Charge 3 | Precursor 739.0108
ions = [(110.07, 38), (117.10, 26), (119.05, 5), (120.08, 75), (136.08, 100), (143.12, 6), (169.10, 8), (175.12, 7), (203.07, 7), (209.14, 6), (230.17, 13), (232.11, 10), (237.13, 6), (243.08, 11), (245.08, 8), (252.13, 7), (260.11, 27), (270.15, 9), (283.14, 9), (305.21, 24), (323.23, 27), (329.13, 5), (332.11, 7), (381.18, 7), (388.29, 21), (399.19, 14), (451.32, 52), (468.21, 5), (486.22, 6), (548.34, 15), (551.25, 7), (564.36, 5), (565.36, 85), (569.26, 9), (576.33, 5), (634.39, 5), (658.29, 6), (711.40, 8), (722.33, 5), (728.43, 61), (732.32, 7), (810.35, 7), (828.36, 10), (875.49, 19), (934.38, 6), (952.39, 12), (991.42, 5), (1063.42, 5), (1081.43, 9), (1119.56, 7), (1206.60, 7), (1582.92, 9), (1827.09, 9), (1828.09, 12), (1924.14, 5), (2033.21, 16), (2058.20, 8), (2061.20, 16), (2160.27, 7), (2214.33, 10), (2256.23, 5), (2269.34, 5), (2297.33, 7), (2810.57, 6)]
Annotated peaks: 451.32 [y1] | 565.36 [y2] | 728.43 [y3] | 875.49 [y4] | 1119.56 [y6] | 1206.60 [y7] | 260.11 [b2] | 658.29 [b6] | 548.34 [y2-17] | 711.40 [y3-17] | 828.36 [b8-18] | 991.42 [b9-18] | 232.11 [a2] | 169.10 [int PA] | 203.07 [int SD] | 245.08 [int DE] | 252.13 [int PAT-18] | 270.15 [int PAT] | 329.13 [int C[Carbamidomethyl]PA] | 332.11 [int SDE] | 399.19 [int PATE] | 486.22 [int PATES] | 120.08 [imm F] | 136.08 [imm Y] | 305.21 [tag ion]
Top hit: VC[Carbamidomethyl]PATESTYSDEFYNK[TMTpro] - 0.99
Modified residues: carbamidomethylation on C2 and a TMTpro tag on K16
Formula: C91[13C]7H144N20[15N]2O34S
Error: -0.3 ppm
Matched intensity: 60%
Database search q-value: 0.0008
Observed mass: 2214.011 Da
Residues whose order the peaks leave open: V1-C2, P3-E6, S7-Y9, D11-E12

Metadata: The sample analysed here came from Rattus norvegicus. Experimental condition: material: hippocampus; time: young adult (8 weeks old at start); tmt mix: ethanol gavage and water gavage rats; fraction: 9. The digesting enzyme was trypsin. Data acquired on Q Exactive HF.